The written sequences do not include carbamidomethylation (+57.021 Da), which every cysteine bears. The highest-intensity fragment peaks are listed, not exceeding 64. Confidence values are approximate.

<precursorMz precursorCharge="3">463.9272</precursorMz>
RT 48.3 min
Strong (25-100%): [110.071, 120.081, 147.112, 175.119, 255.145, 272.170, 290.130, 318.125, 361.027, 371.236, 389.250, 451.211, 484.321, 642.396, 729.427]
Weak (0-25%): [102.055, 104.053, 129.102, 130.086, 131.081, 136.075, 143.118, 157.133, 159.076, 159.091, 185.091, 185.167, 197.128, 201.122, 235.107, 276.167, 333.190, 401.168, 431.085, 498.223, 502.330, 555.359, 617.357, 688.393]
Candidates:
* M[Oxidation]RFPLSSAIVPR, probability 0.99
PTMs: oxidation on M1
Formula: C62H104N18O16S
Calculated mass: 1388.7598 Da
Precursor error: -0.1 ppm
Order not shown by the fragments: M1-F3, P4-L5
What each peak is: 451.211 b3; 175.119 y1; 484.321 y4; 371.236 y3; 272.170 y2; 255.145 y2-17; 642.396 y6; 120.081 imm(F); 729.427 y7; 555.359 y5; 131.081 internal SA-28; 201.122 internal LS; 197.128 internal VP; 104.053 imm(M); 159.076 internal SA

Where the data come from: The sample comes from Microbacterium sp. The sample: strain: HG3. The peptides come from proteins digested with trypsin. Data were collected on Q Exactive HF.